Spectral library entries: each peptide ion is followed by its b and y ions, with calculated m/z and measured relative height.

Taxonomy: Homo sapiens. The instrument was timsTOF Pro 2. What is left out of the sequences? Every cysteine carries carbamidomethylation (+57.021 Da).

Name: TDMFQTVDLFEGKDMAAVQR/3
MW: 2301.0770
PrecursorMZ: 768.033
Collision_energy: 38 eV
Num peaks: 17
348.12 63 b3
495.19 60 b4
544.32 59 y5
626.31 67 y11 2+
675.36 66 y6
724.30 18 b6
789.90 50 y14 2+
790.39 50 y7
840.42 88 y15 2+
879.89 77 b15 2+
904.45 16 y16 2+
975.50 68 y9
977.99 100 y17 2+
1043.51 68 y18 2+
1104.55 35 y10
1198.54 35 b10
1251.61 50 y11

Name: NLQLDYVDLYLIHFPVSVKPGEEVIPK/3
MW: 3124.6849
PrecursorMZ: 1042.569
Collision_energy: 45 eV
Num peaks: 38
228.13 19 b2
244.17 21 y2
356.19 100 b3
456.32 23 y4
469.28 61 b4
548.32 34 y10 2+
584.30 97 b5
689.90 98 y13 2+
714.40 51 y6
747.37 48 b6
763.43 35 y14 2+
800.92 44 b13 2+
831.96 39 y15 2+
846.44 29 b7
868.48 32 y8
874.46 36 b14 2+
888.51 38 y16 2+
945.05 36 y17 2+
961.46 19 b8
996.57 37 y9
1026.58 39 y18 2+
1074.55 33 b9
1083.12 36 y19 2+
1095.64 29 y10
1129.61 54 b19 2+
1140.64 44 y20 2+
1182.67 20 y11
1190.17 30 y21 2+
1237.61 13 b10
1271.70 58 y22 2+
1281.74 21 y12
1329.21 42 y23 2+
1378.79 9 y13
1385.76 74 y24 2+
1441.77 35 b25 2+
1449.79 29 y25 2+
1525.86 21 y14
1600.84 4 b13

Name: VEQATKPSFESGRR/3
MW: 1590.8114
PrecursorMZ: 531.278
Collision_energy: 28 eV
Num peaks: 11
357.18 45 b3
428.21 36 b4
468.24 35 y8 2+
529.26 23 b5
532.29 45 y9 2+
582.81 39 y10 2+
604.32 30 y5
618.33 46 y11 2+
682.36 100 y12 2+
746.88 10 y13 2+
935.47 21 y8

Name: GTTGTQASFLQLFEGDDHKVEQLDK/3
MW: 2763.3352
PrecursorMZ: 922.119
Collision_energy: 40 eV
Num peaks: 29
317.15 44 b4
375.22 45 y3
498.78 43 y8 2+
546.25 36 b6
613.80 50 y10 2+
617.29 85 b7
632.33 47 y5
642.31 48 y11 2+
704.32 44 b8
731.39 54 y6
780.37 45 y13 2+
836.91 100 y14 2+
851.39 15 b9
859.49 31 y7
900.94 31 y15 2+
957.48 68 y16 2+
996.55 38 y8
1031.02 36 y17 2+
1067.02 39 b20 2+
1074.53 60 y18 2+
1092.53 33 b11
1110.05 85 y19 2+
1111.57 35 y9
1174.08 18 y20 2+
1205.62 38 b12
1224.61 61 y21 2+
1253.12 40 y22 2+
1283.62 16 y11
1303.64 52 y23 2+

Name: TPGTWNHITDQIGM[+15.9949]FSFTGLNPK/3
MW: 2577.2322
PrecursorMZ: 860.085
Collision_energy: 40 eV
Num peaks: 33
358.21 14 y3
397.68 39 b7 2+
454.22 46 b8 2+
504.75 60 b9 2+
528.31 36 y5
562.26 34 b10 2+
579.29 54 y10 2+
607.80 43 y11 2+
626.29 58 b11 2+
629.36 44 y6
657.30 19 b6
682.83 50 b12 2+
711.34 50 b13 2+
776.43 67 y7
784.86 53 b14 2+
794.36 19 b7
836.41 23 y15 2+
858.40 100 b15 2+
863.46 52 y8
907.44 4 b8
975.45 37 b17 2+
1008.49 21 b9
1010.53 29 y9
1111.54 36 y19 2+
1123.52 32 b10
1157.57 27 y10
1162.06 52 y20 2+
1214.59 22 y11
1216.57 22 b22 2+
1251.58 40 b11
1364.66 29 b12
1455.73 28 y13
1671.80 28 y15

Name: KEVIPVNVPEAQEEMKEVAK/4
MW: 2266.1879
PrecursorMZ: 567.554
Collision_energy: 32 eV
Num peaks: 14
353.20 9 y6 2+
470.30 51 b4
567.35 46 b5
574.36 27 y5
581.79 43 y10 2+
646.31 51 y11 2+
666.42 39 b6
694.84 100 y12 2+
705.40 33 y6
780.46 36 b7
801.40 36 y14 2+
879.53 18 b8
963.48 17 y8
1162.58 21 y10

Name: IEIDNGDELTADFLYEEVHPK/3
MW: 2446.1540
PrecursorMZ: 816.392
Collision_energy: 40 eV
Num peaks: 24
243.13 63 b2
381.22 56 y3
507.77 100 y8 2+
585.29 37 b5
642.31 26 b6
738.38 65 y6
757.34 49 b7
845.92 52 y14 2+
886.38 19 b8
901.44 87 y7
903.43 50 y15 2+
931.94 53 y16 2+
988.97 71 y17 2+
999.46 18 b9
1014.53 19 y8
1046.48 77 y18 2+
1100.51 21 b10
1102.51 29 b19 2+
1103.02 50 y19 2+
1161.59 35 y9
1276.62 39 y10
1286.57 25 b12
1347.66 22 y11
1448.71 22 y12

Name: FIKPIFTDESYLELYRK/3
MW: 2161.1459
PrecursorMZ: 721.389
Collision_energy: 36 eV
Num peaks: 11
579.36 88 y4
599.39 86 b5
708.40 100 y5
746.46 78 b6
782.39 59 y12 2+
821.49 78 y6
887.46 78 y14 2+
951.50 71 y15 2+
962.53 52 b8
1071.58 73 y8
1563.77 61 y12

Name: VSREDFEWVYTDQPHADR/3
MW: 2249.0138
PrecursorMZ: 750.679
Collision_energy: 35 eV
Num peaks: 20
361.18 41 y3
470.22 70 y8 2+
498.24 31 y4
525.24 53 b8 2+
551.75 64 y9 2+
574.77 91 b9 2+
595.29 100 y5
706.83 51 b11 2+
723.35 34 y6
734.35 27 b6
838.38 82 y7
863.39 32 b7
939.43 64 y8
980.94 33 b16 2+
1038.46 58 b17 2+
1049.47 71 b8
1102.49 42 y9
1148.54 38 b9
1201.56 70 y10
1311.60 51 b10

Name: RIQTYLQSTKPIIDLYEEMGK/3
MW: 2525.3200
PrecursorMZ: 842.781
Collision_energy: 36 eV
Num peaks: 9
546.30 35 b9 2+
654.33 100 y11 2+
715.41 55 b12 2+
869.41 33 y7
903.50 51 b7
1091.58 7 b9
1097.52 52 y9
1307.66 21 y11
1623.83 55 y14

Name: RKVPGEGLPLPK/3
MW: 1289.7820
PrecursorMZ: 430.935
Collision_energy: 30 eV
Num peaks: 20
227.65 87 y4 2+
244.17 62 y2
285.20 59 b2
334.20 100 b6 2+
384.27 77 b3
419.25 78 b8 2+
454.27 7 y9 2+
454.30 84 y4
467.78 89 b9 2+
481.32 57 b4
538.35 72 b5
567.39 25 y5
624.41 86 y6
667.39 44 b6
724.41 55 b7
753.45 96 y7
810.47 63 y8
837.49 67 b8
907.52 40 y9
934.55 22 b9

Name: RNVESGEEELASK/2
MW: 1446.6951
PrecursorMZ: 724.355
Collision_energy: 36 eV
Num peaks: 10
234.14 80 y2
418.27 71 y4
547.31 100 y5
586.29 50 b5
643.32 79 b6
676.35 43 y6
1030.44 61 b9
1143.53 8 b10
1214.56 62 b11
1301.60 20 b12

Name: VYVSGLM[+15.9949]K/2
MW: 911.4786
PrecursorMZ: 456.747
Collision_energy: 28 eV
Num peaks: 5
294.15 26 y2
464.25 39 y4
551.29 100 y5
650.35 42 y6
813.42 91 y7

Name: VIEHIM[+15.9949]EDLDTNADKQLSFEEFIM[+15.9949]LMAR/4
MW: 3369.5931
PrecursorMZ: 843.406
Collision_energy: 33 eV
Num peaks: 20
377.20 92 y3
490.28 57 y4
513.76 99 y8 2+
637.32 90 y5
656.81 100 b11 2+
749.35 49 b13 2+
750.40 92 y6
806.86 52 b14 2+
897.47 38 y7
937.46 27 y15 2+
983.45 35 b8
991.48 65 b17 2+
1026.51 55 y8
1035.00 73 b18 2+
1155.55 25 y9
1173.05 29 b20 2+
1211.56 14 b10
1237.57 36 b21 2+
1312.61 69 b11
1389.65 37 y11